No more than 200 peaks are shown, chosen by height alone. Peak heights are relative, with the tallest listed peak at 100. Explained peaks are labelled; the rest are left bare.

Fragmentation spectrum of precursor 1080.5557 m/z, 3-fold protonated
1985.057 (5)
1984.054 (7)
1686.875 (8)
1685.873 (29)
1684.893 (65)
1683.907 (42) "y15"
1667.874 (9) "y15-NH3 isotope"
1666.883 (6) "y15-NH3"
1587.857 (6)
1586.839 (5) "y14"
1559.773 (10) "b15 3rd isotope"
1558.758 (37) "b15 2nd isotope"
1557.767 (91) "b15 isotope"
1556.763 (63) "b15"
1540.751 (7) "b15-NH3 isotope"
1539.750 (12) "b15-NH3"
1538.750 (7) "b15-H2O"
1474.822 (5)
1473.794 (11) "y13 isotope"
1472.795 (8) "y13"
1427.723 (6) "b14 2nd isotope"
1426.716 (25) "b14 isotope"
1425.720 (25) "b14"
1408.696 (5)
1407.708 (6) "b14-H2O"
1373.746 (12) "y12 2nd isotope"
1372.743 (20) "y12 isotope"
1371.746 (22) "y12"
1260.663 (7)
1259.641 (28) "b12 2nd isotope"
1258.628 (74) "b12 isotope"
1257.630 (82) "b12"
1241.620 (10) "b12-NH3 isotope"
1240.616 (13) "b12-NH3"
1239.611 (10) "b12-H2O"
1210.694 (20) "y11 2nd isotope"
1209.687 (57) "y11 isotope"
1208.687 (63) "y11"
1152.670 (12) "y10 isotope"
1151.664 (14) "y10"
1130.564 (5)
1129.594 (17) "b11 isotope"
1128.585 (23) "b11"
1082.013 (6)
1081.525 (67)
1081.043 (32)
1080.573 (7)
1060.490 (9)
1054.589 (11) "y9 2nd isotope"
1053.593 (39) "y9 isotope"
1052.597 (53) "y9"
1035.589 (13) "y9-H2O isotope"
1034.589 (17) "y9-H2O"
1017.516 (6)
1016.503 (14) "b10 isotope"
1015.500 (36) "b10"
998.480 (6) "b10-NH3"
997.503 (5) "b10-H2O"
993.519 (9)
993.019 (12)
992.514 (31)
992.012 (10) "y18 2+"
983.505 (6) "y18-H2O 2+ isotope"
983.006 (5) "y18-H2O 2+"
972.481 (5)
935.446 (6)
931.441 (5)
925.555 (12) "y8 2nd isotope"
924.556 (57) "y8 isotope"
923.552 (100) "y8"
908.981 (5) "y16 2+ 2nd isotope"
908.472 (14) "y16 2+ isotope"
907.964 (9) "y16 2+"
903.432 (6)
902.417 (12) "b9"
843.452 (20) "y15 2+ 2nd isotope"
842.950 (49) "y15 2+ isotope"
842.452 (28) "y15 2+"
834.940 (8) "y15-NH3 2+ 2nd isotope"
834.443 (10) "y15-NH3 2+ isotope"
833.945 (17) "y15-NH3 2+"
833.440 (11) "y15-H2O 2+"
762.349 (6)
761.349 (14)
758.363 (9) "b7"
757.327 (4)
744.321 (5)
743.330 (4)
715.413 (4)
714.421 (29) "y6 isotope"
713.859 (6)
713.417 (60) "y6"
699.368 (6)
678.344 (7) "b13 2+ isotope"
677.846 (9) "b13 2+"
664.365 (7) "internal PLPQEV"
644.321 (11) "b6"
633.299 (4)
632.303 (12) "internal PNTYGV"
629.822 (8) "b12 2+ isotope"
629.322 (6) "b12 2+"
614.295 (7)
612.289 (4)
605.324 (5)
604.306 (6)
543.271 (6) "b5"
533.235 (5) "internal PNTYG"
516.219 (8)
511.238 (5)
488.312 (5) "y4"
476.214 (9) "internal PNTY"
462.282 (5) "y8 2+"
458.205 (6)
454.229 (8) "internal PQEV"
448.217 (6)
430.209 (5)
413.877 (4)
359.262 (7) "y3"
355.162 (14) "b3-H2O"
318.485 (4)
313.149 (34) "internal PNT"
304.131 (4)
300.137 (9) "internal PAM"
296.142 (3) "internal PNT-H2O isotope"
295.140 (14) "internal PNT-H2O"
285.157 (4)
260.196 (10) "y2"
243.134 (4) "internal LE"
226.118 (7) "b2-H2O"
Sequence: KDEGLTNGSILEPAMPNTYGVEPLPQEVLK, probability 99%
Formula: C143H231N35O48S
Residues whose order the peaks leave open: K1-L5, G8-S9, P23-L24, P25-Q26, L29-K30

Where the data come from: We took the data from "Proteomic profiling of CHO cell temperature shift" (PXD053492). Organism(s): Cricetulus griseus. The sample: strain: CHO-K1 (monoclonal antibody producing); material: cells; medium: SFM-II; treatment: temperature shift to 31 °C. Protein digestion was performed with trypsin. MS instrument: Orbitrap Eclipse | fragmentation: HCD.